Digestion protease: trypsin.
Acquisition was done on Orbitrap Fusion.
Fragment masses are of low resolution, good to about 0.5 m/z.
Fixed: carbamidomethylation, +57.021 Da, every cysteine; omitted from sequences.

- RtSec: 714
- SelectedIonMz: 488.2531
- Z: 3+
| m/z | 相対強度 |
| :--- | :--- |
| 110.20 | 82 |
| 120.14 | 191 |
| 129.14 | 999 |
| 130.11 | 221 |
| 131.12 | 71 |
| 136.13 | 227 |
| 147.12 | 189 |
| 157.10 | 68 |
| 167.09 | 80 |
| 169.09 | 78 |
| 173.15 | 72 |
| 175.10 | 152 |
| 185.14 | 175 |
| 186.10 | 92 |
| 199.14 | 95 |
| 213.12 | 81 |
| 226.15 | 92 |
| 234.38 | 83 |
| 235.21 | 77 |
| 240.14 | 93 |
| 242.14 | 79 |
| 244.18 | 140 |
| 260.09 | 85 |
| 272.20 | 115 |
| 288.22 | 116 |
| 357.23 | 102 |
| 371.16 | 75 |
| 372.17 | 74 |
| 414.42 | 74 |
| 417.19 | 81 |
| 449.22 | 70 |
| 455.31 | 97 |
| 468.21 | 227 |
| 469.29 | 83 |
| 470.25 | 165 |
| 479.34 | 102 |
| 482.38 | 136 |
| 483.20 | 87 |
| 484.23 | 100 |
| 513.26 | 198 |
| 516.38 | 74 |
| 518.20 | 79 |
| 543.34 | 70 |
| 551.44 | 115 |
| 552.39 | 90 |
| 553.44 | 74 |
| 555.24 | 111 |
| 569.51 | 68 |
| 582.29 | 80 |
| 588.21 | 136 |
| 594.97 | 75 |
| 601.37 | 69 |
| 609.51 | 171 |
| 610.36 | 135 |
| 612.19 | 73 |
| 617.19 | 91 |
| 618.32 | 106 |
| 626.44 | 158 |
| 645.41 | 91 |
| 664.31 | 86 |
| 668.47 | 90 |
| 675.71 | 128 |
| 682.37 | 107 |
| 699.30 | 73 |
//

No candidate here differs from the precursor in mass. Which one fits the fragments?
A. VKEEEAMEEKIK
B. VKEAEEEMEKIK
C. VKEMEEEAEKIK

C

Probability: 99%
Ions assigned: 129.14 y1-H2O+, 147.12 y1+, 242.14 y2-H2O+, 260.09 y2+, 357.23 b3+, 470.25 b4-H2O+, 482.38 parent-H2O+++, 588.21 y5+, 617.19 b5+, 618.32 y10++, 682.37 y11++